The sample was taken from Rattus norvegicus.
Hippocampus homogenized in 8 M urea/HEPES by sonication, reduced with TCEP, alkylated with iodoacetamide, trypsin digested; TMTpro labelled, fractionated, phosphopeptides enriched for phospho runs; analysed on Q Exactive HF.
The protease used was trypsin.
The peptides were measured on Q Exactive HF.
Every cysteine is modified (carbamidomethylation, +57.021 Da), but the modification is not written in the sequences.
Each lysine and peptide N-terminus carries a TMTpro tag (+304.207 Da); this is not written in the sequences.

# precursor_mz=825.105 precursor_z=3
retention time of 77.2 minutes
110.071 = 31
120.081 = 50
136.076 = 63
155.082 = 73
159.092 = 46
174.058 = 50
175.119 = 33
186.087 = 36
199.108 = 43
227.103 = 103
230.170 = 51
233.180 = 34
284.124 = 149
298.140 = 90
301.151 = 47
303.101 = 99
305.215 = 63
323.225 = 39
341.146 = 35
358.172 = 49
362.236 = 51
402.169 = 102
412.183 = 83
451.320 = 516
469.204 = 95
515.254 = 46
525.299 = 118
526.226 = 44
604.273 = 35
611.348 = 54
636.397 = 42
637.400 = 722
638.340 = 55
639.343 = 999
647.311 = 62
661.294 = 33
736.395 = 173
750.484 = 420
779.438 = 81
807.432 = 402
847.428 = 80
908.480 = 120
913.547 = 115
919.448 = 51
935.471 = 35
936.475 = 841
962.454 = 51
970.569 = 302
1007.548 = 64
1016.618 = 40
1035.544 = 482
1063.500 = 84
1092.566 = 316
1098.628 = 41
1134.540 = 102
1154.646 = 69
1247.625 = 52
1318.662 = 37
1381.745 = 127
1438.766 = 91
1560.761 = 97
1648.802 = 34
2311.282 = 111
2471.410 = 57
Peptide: GYNPAEVGPEGQGYLWK
Posterior probability: 99%
Mods: only the fixed ones
Chemical formula: C102[13C]14H171N23[15N]4O32
Backbone bonds with an ion: 15 of 16
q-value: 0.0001
Protein match: Translation initiation factor eIF2B subunit epsilon (Eif2b5, Q64350)
Organism: Rattus norvegicus
Precursor neutral mass: 2472.293 Da
Stretches of unproven order: P9-E10
Peak assignments:
639.34  b3
936.48  b6
637.40  y2
451.32  y1
1035.54  b7
750.48  y3
807.43  b5
1092.57  b8
970.57  y5
736.40  b4
284.12  int. GPE
1381.75  y9
908.48  a6
525.30  b2
913.55  y4
227.10  int. PE
1560.76  b13
469.20  int. PEGQG
1438.77  y10
298.14  int. PAE
412.18  int. NPAE
779.44  a5
155.08  int. GP
1007.55  a7
305.22  cleaved tag
136.08  Y immonium
611.35  a3
919.45  b6-17
362.24  b1
159.09  W immonium
199.11  int. PE-28
1098.63  y6
1318.66  b10
186.09  int. GQ
341.15  int. GPEG